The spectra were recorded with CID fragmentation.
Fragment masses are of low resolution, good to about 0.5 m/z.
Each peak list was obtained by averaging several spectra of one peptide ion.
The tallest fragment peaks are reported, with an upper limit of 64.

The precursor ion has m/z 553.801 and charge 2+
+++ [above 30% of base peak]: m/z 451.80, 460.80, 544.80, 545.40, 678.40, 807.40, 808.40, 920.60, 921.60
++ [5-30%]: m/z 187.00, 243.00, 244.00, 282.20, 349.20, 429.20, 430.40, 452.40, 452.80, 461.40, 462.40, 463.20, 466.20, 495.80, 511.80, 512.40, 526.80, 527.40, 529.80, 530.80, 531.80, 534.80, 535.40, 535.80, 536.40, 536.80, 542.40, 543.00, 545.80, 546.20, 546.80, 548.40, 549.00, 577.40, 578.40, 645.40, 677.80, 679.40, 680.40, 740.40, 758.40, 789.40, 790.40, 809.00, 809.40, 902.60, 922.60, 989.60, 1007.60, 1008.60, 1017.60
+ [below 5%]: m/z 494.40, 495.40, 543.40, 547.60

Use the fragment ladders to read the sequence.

For the precursor at m/z 553.801 in charge state 2+, the neutral mass is 1105.587 Da.

With water plus a proton (19.018) as the starting point, the y ladder from the C-terminus reads:
y 349.20: +330.18 = residues left unassigned
y 577.40: +228.20 = a gap that may be D + L/I, or E + V, or M + P, or N + N (this step gives no order)
y 678.40: +101.00 = T
y 807.40: +129.00 = E
y 920.60: +113.20 = L/I
y 1007.60: +87.00 = S
Last y ion to whole peptide (MH+): 98.99 = V

Beginning at a proton (1.007), read the b ions from the N-terminus:
b 187.00: +185.99 = a gap that may be W, or A + D, or E + G, or S + V (this step gives no order)
b 429.20: +242.20 = a gap that may be E + L/I, or K/Q + N (this step gives no order)
b 645.40: +216.20 = a gap that may be C + L/I, or D + T, or E + S (this step gives no order)
b 758.40: +113.00 = L/I
Beyond the last b ion, up to the whole peptide (MH+, less water): 330.18 = residues left unassigned

Joining the ladders at b 645.40 and y 577.40: 115.20 = D

Together the steps give VSLETDL[330.18 Da], with each open stretch written as its mass. L is written for L/I.

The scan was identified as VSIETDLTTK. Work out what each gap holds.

TTK accounts for the 330.18 gap (calc. 330.190).
Calculated mass 1105.587 Da; observed 1105.587 Da.

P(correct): 0.99
What each peak is:
349.20 → y3
577.40 → y5
678.40 → y6
807.40 → y7
920.60 → y8
460.80 → y8²⁺
1007.60 → y9
187.00 → b2
429.20 → b4
645.40 → b6
758.40 → b7
789.40 → y7-H2O
902.60 → y8-H2O
989.60 → y9-H2O
282.20 → b3-H2O
512.40 → b5-H2O
740.40 → b7-H2O
544.80 → precursor-H2O²⁺
578.40 → y5 13C
679.40 → y6 13C
790.40 → y7-H2O 13C
808.40 → y7 13C
921.60 → y8 13C
1008.60 → y9 13C